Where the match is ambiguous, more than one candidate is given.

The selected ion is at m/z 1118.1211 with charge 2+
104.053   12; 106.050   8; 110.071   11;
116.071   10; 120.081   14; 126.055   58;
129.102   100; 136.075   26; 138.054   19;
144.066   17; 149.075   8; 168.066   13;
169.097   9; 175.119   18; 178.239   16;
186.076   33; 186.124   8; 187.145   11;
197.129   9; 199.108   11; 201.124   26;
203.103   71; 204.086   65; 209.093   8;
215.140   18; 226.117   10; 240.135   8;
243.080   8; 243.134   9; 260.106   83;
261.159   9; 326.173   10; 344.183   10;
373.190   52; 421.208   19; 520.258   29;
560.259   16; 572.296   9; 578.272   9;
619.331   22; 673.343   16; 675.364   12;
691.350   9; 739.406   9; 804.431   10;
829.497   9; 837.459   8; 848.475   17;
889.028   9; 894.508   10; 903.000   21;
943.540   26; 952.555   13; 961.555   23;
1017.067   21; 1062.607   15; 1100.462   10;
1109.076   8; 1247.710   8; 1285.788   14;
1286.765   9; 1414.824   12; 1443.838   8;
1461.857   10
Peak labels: 260.106 -> b(2), 203.103 -> y(2), 373.190 -> b(3), 520.258 -> b(4), 943.540 -> b(8)-H2O, 961.555 -> b(8), 619.331 -> b(5), 903.000 -> b(16)++, 1017.067 -> b(18)++, 215.140 -> int TL, 848.475 -> b(7), 673.343 -> y(6), 560.259 -> y(5), 1062.607 -> b(9), 120.081 -> imm(F), 952.555 -> b(17)++, 104.053 -> imm(M), 187.145 -> int TL-CO, 1461.857 -> b(13), 326.173 -> int VEP, 894.508 -> b(16)-NH3++, 344.183 -> int TLE, 829.497 -> b(15)-H2O++, 261.159 -> int IF, 243.134 -> int LE, 197.129 -> int TL-H2O, 1247.710 -> b(11), 186.124 -> int GK, 243.080 -> b(2)-NH3, 106.050 -> y(1), 1443.838 -> b(13)-H2O
Suggested sequence: MQIFVKTLTGKTITLEVEPS (prob. 0.99)
Elemental formula: C101H171N23O31S | Calculated monoisotopic mass: 2234.2232 Da | Precursor error: +2.0 ppm | Cleavages seen: 15 of 19 | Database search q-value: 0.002 | Measured neutral mass: 2234.228 Da | Order taken from the database: M1-Q2, K6-T7, G10-K11, T12-I13

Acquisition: The biological source of the sample is Diaphorina citri. The experiment did not involve protease digestion of the sample. What were the spectra measured on? Orbitrap Fusion Lumos.